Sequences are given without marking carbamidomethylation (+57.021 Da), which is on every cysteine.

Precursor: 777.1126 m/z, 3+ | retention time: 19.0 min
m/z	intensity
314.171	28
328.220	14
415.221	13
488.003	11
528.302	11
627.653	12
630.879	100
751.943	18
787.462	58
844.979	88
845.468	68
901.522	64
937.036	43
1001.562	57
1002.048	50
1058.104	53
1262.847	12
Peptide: TLLEAIDAIEPPVRPSNKPLR
P(correct): 0.90
Error: -0.2 ppm
Backbone bonds with an ion: 8 of 20
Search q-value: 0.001
Measured neutral mass: 2328.316 Da
Explained peaks: 314.171 (LEA internal); 328.220 (b3); 528.302 (b5); 630.879 (y11^2); 751.943 (y13^2); 787.462 (y14^2); 844.979 (y15^2); 901.522 (y16^2); 937.036 (y17^2); 1001.562 (y18^2); 1058.104 (y19^2)

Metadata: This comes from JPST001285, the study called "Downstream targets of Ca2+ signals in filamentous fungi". Experimental condition: organism: Aspergillus nidulans. Digestion enzyme: trypsin. The instrument was Q Exactive, and the fragmentation method was HCD.